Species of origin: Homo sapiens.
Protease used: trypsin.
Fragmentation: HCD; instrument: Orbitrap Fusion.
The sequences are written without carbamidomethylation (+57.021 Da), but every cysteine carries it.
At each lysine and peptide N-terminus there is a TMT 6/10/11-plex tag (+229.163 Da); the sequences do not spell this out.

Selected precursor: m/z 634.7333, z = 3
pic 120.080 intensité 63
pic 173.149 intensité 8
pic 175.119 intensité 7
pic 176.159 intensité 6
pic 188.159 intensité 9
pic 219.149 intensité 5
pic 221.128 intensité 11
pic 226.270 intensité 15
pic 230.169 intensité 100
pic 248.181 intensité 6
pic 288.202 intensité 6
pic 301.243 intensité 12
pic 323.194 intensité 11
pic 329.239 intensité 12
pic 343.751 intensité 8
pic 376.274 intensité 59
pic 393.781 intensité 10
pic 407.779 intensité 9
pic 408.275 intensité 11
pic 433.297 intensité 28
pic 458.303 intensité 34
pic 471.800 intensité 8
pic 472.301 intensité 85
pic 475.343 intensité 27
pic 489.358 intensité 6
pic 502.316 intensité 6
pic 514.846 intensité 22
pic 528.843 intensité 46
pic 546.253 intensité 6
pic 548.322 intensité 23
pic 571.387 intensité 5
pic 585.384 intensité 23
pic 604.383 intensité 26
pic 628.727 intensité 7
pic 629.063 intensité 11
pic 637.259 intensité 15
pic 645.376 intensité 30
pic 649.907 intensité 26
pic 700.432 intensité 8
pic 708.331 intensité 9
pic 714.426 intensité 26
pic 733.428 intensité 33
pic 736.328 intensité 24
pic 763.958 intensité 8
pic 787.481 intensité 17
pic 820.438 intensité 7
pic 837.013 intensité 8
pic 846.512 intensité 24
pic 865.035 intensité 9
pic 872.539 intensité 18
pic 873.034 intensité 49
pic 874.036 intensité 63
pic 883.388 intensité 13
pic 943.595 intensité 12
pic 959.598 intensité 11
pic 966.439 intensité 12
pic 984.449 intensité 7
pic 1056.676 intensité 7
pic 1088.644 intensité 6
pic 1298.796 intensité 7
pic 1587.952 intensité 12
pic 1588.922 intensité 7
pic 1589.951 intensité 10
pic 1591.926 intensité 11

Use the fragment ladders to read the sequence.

The precursor ion (m/z 634.7333, charge 3+) has a neutral mass of 1901.178 Da.

The y series is read from the C-terminus and starts from water plus a proton (19.018):
y1 376.274: +357.256 = K(+229.16)
y2 475.343: +99.069 = V
y3 604.383: +129.040 = E
y4 733.428: +129.045 = E
y5 846.512: +113.084 = L/I
y6 959.598: +113.086 = L/I
y7 1088.644: +129.046 = E
Last y ion to MH+: 813.54 = unidentified residues

b ladder as read from the N-terminus, with a proton (1.007) as the base:
b1 329.239: +328.232 = V with the terminal +229.16
b? 943.595: +614.356 = unidentified residues
b? 1056.676: +113.081 = L/I
b? 1298.796: +242.120 = maybe E + L/I, or N + Q; order not shown
The last b ion falls 585.38 short of MH+ minus water, which corresponds to unidentified residues

Between the cleavages of b 329.239 and y 1088.644, by the precursor mass: 485.31 = maybe K(+229.16) + Q; order not shown

These singly charged ions give only part of the sequence: V{485.31}ELLEEVK. Read L as L or I.

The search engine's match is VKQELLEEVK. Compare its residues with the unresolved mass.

Gap 485.31 -> K[TMT6plex]Q (485.316)
Whole peptide: calculated 1901.181 Da, measured 1901.178.

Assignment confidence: near certain
Peak labels: cleaved tag at 230.169, a(1) at 301.243, b(1) at 329.239, b(2)^2 at 343.751, y(1) at 376.274, b(3)^2 at 407.779, b(4)^2 at 472.301, y(2) at 475.343, b(5)^2 at 528.843, b(6)^2 at 585.384, y(3) at 604.383, parent-H2O^3 at 628.727, parent-NH3^3 at 629.063, b(7)^2 at 649.907, b(8)^2 at 714.426, y(4) at 733.428, b(9)^2 at 763.958, y(9)^2 at 787.481, y(5) at 846.512, b(4) at 943.595, y(6) at 959.598, b(5) at 1056.676, y(7) at 1088.644, b(7) at 1298.796